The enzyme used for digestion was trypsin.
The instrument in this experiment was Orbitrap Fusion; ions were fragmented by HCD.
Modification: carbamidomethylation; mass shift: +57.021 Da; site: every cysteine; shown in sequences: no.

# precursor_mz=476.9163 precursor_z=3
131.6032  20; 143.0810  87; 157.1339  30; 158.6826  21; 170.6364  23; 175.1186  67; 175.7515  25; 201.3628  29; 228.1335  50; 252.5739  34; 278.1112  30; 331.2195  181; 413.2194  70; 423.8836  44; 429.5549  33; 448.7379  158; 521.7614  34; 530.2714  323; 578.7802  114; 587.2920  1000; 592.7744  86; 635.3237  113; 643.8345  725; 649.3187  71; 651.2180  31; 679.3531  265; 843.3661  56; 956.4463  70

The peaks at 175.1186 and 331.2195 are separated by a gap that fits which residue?
The observed gap, 156.1009, agrees with the residue mass of arginine (R), 156.1011.

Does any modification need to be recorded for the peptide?
No, nothing to report.

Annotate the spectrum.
[(587.29, "y9^2"), (643.83, "y10^2"), (530.27, "y8^2"), (679.35, "y11^2"), (331.22, "y2"), (448.74, "y7^2"), (578.78, "y9-NH3^2"), (635.32, "y10-NH3^2"), (143.08, "b2"), (413.22, "y6^2"), (175.12, "y1"), (228.13, "int IN"), (521.76, "y8-NH3^2"), (429.55, "y10^3"), (278.11, "int NY")]

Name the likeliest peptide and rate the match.
- AAINYALEHDRR (confidence 99%)